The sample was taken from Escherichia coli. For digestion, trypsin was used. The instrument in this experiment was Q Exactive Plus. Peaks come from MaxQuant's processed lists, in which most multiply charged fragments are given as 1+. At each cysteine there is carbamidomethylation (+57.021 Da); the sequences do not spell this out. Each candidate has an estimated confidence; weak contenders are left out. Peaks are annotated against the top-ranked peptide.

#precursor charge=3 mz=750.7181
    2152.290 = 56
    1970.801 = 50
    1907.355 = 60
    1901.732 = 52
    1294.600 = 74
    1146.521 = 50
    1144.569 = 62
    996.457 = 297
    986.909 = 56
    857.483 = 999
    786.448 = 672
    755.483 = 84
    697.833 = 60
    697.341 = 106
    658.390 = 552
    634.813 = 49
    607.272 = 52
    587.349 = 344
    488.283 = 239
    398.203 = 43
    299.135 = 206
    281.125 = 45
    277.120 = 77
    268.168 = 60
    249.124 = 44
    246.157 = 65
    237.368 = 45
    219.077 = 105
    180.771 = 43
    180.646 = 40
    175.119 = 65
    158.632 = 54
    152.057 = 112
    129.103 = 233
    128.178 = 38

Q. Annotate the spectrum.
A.
175.119 y1
246.157 y2
488.283 y4
587.349 y5
658.390 y6
786.448 y7
857.483 y8
277.120 b2
996.457 b8
1294.600 b11
697.341 b12++
249.124 a2
281.125 int(PSN-H2O)
299.135 int(PSN)
398.203 int(PSNV)

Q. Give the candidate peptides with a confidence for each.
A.
  EFLKYDEAPSNVAQAVIEAR, 0.99

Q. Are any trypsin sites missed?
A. 1 found, after K4.

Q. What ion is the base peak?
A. The peak at m/z 857.483 comes from y8, that is, the last 8 residues (AQAVIEAR), charge 1+.

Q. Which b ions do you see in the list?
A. b2, b8, b11 and b12.